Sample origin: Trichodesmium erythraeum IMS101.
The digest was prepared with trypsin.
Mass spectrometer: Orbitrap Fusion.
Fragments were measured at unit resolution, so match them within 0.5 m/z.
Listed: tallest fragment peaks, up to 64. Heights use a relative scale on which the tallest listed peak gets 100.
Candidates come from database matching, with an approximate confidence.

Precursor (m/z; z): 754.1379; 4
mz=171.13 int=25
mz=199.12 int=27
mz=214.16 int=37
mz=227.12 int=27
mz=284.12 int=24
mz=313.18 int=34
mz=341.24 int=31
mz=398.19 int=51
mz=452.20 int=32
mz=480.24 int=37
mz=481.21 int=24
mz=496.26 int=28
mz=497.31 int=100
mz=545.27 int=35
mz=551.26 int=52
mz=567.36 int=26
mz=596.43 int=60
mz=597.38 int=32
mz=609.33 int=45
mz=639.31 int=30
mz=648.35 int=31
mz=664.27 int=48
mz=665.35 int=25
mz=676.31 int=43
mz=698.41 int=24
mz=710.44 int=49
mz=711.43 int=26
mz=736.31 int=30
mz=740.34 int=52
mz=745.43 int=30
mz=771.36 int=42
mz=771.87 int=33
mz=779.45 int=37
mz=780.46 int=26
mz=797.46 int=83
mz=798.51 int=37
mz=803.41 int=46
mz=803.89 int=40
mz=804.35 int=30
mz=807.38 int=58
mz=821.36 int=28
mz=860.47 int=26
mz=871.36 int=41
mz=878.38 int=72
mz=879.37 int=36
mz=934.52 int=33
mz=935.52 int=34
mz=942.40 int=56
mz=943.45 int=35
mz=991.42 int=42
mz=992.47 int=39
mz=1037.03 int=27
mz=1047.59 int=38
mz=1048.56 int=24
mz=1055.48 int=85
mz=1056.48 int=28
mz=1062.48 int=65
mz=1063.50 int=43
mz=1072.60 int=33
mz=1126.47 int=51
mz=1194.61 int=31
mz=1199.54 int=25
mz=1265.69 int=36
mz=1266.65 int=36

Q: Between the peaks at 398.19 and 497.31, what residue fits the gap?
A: The peaks are 99.12 apart, matching valine (V) with residue mass 99.07.

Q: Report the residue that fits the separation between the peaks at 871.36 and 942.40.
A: Gap: 71.04 | Match: alanine (A) | Residue mass: 71.04

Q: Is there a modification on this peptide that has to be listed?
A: Yes, modified as follows: oxidation on M27.

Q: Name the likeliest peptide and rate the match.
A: KGIVVVNSPEGNTIAAAEHALAMMLSM(ox)SR 0.95

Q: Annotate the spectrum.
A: 496.26: y4; 609.33: y5; 740.34: y6; 871.36: y7; 942.40: y8; 1055.48: y9; 1126.47: y10; 803.41: y15^2+; 398.19: b4; 497.31: b5; 596.43: b6; 710.44: b7; 797.46: b8; 1194.61: b12; 648.35: b13^2+; 1037.03: b21^2+; 779.45: b8-18; 711.43: b7 M+1; 798.51: b8 M+1; 943.45: y8 M+1; 1056.48: y9 M+1